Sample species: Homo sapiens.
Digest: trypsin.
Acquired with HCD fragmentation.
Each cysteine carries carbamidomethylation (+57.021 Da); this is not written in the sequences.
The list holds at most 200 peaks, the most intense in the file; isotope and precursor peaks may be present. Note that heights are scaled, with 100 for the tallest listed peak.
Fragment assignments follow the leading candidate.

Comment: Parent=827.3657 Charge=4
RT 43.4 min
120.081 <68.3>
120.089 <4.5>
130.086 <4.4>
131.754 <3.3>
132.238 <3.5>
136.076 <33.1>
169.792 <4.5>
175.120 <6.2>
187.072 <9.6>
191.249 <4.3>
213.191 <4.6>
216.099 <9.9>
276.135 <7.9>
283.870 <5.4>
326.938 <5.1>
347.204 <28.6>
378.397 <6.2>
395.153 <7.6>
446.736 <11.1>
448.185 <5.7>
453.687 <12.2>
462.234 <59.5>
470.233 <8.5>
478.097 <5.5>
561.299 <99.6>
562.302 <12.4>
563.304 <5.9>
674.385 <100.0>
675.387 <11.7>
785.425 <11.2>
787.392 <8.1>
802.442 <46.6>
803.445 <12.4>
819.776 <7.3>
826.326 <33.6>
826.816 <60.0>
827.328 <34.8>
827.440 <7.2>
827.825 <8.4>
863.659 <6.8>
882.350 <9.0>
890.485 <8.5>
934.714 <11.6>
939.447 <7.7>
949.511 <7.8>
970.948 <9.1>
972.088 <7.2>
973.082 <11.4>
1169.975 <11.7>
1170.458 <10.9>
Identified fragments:
175.120  y1 +R
347.204  y3 +TA
462.234  y4 +D
561.299  y5 +V
674.385  y6 +L
802.442  y7 +Q
949.511  y8 +F
448.185  b4-H2O
1170.458  b21-NH3²⁺
216.099  int. SQ
276.135  int. QF
120.081  Imm-F
136.076  Imm-Y
562.302  y5 13C
563.304  y5 13C2
675.387  y6 13C
803.445  y7 13C
First choice: YSSQFGGGSQYAYFHEEDESSFQLVDTAR picked at isotope +1
Estimated probability: 0.90
PTMs: none
Theoretical neutral mass: 3304.4221 Da
Share of listed intensity explained: 60%
Bond coverage: 7 of 28
Order not shown by the fragments: Y1-S21, T27-A28